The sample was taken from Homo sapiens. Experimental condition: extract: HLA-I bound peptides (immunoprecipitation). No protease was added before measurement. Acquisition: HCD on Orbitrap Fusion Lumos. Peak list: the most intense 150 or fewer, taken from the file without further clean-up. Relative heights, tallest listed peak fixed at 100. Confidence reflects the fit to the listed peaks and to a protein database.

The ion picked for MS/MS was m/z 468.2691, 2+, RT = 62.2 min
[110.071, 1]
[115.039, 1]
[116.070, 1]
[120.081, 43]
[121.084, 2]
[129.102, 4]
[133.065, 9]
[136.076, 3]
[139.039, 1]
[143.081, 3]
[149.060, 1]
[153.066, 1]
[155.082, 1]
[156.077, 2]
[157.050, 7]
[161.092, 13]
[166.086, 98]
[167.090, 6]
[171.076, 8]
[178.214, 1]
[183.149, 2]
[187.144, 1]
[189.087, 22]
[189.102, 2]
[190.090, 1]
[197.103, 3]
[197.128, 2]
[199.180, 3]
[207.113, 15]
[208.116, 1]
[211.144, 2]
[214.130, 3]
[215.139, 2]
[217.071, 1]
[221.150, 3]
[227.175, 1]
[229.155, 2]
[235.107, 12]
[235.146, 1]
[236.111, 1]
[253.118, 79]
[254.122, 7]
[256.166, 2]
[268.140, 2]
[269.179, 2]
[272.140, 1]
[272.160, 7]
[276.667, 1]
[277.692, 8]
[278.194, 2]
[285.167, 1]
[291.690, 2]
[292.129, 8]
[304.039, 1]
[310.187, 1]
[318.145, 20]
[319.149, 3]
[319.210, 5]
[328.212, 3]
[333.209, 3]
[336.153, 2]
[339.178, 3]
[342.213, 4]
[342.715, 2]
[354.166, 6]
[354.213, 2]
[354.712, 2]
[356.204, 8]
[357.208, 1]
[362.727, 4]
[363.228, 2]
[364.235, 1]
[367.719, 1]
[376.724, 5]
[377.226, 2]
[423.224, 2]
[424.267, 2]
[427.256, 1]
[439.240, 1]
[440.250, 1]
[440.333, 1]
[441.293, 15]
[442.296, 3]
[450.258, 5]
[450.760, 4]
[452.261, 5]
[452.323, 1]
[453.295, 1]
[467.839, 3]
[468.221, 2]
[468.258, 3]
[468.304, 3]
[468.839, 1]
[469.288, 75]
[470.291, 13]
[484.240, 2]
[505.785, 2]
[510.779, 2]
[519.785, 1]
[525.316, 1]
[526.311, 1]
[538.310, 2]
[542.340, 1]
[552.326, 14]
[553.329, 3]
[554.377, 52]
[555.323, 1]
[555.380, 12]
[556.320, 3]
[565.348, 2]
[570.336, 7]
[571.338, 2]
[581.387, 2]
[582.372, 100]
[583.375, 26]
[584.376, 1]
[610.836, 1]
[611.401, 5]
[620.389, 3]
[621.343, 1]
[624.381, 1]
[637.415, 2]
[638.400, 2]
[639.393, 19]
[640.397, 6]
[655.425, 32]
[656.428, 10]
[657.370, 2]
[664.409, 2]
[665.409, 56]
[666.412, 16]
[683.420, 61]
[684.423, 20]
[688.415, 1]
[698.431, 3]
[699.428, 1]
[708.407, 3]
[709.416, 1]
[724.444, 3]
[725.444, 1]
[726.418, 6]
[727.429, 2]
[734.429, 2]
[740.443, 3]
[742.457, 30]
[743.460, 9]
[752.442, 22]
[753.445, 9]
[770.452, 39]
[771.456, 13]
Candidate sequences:
1) GRAALITSF | near certain
Molecular formula: C42H70N12O12; Mass error: +0.0 ppm; Cleavages seen: 7 of 8; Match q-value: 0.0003; Species: Homo sapiens; Neutral mass: 934.524 Da
Peak labels: 582.372 b6, 166.086 y1, 253.118 y2, 683.420 b7, 665.409 b7-18, 554.377 a6, 120.081 imm. F, 770.452 b8, 655.425 a7, 742.457 a8, 583.375 b6 isotope, 752.442 b8-18, 189.087 internal TS, 684.423 b7 isotope, 666.412 b7-18 isotope, 771.456 b8 isotope, 161.092 internal TS-28, 555.380 a6 isotope, 235.107 y2-18, 656.428 a7 isotope, 753.445 b8-18 isotope, 743.460 a8 isotope, 171.076 internal TS-18, 356.204 b4, 254.122 y2 isotope, 354.166 y3, 167.090 y1 isotope, 376.724 b8-18^2, 452.261 b5-17, 342.213 b7^2, 339.178 b4-17, 143.081 internal AA, 214.130 b2, 333.209 b7-18^2, 197.103 b2-17, 199.180 internal LI-28, 268.140 b3-17, 197.128 internal IT-18, 121.084 imm. F isotope, 336.153 y3-18, 565.348 b6-17, 377.226 b8-18^2 isotope, 215.139 internal IT, 342.715 b7^2 isotope, 291.690 b6^2, 256.166 internal AAL, 285.167 b3, 235.146 b5^2, 187.144 internal IT-28, 357.208 b4 isotope, 584.376 b6 2nd isotope, 190.090 internal TS isotope, 236.111 y2-18 isotope, 227.175 internal LI